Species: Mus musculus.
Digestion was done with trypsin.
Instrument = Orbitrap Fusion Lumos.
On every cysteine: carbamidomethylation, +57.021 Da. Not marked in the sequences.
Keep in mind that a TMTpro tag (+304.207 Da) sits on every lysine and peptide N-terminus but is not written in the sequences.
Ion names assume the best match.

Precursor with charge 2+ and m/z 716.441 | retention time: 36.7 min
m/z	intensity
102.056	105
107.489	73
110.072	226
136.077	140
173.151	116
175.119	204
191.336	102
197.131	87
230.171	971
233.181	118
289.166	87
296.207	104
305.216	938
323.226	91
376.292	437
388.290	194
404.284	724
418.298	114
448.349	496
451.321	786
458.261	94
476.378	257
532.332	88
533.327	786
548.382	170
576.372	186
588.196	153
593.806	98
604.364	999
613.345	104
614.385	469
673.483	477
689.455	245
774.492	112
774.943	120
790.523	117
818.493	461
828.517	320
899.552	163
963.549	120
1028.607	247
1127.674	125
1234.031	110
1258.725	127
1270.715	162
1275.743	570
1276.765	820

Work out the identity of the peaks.
y1 at 451.321; y2 at 614.385; y4 at 828.517; y5 at 899.552; y6 at 1028.607; b1 at 404.284; b2 at 533.327; b3 at 604.364; b5 at 818.493; b6-H2O at 963.549; a1 at 376.292; a3 at 576.372; immonium E at 102.056; immonium Y at 136.077; whole tag at 305.216

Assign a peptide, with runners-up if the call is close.
VEALTYK [0.99]

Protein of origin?
Sorting nexin-7 (Snx7, Q9CY18), residues 299 to 305.

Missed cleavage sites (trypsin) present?
No missed cleavages.